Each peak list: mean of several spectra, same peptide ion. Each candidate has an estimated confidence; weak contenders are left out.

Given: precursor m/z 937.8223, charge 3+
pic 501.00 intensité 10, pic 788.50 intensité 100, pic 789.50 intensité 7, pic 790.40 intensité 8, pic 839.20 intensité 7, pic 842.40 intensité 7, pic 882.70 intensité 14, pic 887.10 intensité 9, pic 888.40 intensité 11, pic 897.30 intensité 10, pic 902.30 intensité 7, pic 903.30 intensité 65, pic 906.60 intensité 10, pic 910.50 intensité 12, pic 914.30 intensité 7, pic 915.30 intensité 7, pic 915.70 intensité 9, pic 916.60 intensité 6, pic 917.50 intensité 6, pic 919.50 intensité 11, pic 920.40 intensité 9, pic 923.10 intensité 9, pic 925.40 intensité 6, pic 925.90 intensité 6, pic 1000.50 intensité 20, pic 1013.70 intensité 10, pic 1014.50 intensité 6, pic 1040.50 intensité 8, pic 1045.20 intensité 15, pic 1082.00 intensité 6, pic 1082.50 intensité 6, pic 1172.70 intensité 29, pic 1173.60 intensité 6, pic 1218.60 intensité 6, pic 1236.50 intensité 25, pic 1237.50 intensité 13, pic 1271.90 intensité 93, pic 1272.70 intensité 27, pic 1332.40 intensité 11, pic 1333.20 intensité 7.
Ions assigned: {"y7": 790.40, "y8 +L": 903.30, "y9 +P": 1000.50, "y9++": 501.00, "y16++": 788.50, "y17++ +T": 839.20, "y18++ +S": 882.70, "y21++ +PLD": 1045.20, "y24++ +GPT": 1172.70, "y26++ +PT": 1271.90, "b13": 1236.50, "b20++": 906.60, "b13-H2O": 1218.60, "b13 isotope": 1237.50}
Hits:
1. VAVPTGPTPLDSTPPGGGPLPLTGQEEAR 90%
Modified residues: none
Bond coverage: 9 of 28
Residues whose order the peaks leave open: V1-V3, P4-T5, G6-T8, P9-D11, P14-L20, T23-R29

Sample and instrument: Taxon: Rattus norvegicus. Peptides were fragmented with CID. Fragment masses are of low resolution, good to about 0.5 m/z.